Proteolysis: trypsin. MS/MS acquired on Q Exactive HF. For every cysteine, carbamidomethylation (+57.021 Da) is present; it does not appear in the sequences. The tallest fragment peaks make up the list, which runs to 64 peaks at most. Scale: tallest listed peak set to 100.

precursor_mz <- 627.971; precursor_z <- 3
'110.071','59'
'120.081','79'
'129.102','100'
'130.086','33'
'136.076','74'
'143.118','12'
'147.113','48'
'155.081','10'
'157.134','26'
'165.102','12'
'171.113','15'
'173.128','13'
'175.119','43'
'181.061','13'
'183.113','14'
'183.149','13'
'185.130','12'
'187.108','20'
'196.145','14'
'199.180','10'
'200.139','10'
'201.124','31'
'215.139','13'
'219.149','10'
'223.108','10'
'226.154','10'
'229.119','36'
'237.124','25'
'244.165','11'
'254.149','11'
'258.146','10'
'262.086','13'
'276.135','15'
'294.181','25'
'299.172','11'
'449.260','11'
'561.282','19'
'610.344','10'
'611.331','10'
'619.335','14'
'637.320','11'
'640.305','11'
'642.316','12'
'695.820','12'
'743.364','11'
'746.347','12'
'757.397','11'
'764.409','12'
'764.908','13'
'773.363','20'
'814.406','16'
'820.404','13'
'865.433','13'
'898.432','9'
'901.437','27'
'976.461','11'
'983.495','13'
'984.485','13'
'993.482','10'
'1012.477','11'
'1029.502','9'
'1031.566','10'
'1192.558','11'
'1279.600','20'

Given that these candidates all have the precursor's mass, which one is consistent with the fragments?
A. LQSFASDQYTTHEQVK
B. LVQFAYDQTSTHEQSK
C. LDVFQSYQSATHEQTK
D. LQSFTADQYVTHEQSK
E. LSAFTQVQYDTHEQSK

C = LDVFQSYQSATHEQTK. Matched b and y fragment ions: 1 for A, 1 for B, 10 for C, 1 for D and 2 for E.

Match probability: 0.99
Identified fragments:
  110.071 Imm-H
  120.081 Imm-F
  129.102 y1-H2O
  130.086 y1-NH3
  136.076 Imm-Y
  147.113 y1
  201.124 a2
  229.119 b2
  276.135 FQ internal
  640.305 y11++
  642.316 y5
  695.820 y12-NH3++
  743.364 y6
  814.406 y7
  901.437 y8
  1012.477 y9-NH3
  1029.502 y9
  1192.558 y10
  1279.600 y11